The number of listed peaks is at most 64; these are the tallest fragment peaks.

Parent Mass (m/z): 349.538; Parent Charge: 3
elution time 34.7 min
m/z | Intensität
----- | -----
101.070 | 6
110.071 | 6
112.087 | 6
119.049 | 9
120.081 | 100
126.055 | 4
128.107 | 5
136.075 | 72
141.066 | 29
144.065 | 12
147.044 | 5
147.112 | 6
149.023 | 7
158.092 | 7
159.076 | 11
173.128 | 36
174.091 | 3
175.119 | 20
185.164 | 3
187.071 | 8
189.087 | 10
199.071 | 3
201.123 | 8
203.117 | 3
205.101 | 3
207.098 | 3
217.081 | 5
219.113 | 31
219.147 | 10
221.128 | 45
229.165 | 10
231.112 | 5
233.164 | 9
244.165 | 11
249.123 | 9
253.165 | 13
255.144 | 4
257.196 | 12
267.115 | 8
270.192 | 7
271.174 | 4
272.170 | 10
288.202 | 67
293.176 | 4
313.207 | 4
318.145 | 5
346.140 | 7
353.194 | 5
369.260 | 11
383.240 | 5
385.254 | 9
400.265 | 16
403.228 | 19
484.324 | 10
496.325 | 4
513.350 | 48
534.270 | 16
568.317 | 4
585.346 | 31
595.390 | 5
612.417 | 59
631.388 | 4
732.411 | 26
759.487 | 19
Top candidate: ADTFVIRPK (0.99)
Calculated monoisotopic mass: 1045.5920 Da; Bonds covered: 7 of 8; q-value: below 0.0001; Observed mass: 1045.592 Da
Assigned peaks: [(120.08, "F immonium"), (612.42, "y5"), (513.35, "y4"), (759.49, "y6"), (400.27, "y3"), (244.17, "y2"), (369.26, "int(VIR)"), (159.08, "a2"), (187.07, "b2"), (112.09, "R-NH3 immonium"), (147.11, "y1"), (383.24, "y3-NH3"), (595.39, "y5-NH3"), (496.33, "y4-NH3")]

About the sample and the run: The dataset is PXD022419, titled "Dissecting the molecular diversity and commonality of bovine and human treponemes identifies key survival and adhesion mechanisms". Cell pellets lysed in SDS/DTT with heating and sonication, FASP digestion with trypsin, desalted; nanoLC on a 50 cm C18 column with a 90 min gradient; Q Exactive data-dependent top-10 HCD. For digestion, trypsin was used. The mass spectrometer used for acquisition was Q Exactive.